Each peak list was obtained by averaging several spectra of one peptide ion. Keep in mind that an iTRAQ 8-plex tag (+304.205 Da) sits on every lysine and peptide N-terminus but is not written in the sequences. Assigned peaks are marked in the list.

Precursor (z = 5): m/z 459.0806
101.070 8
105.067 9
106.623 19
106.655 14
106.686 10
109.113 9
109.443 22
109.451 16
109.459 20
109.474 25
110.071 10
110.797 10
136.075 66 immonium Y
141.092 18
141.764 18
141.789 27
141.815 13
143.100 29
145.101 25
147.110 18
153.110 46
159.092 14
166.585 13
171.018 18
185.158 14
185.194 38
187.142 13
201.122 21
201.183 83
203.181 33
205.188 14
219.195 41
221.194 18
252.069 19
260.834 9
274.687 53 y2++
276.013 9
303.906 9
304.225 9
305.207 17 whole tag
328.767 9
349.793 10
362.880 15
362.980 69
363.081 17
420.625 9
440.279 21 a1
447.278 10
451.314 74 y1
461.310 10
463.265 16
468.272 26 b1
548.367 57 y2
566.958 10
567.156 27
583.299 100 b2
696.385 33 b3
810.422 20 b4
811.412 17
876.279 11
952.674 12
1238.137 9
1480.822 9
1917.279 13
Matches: {"YDLNTIISSKPK": "99%"}
Mods: only the fixed ones
Calculated monoisotopic mass: 2290.3665 Da
Intensity explained: 31%
Backbone bonds with an ion: 6 of 11
Organism: Arabidopsis thaliana
Order taken from the database: T5-K10

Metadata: Biological source: Arabidopsis thaliana. Ions fragmented via HCD.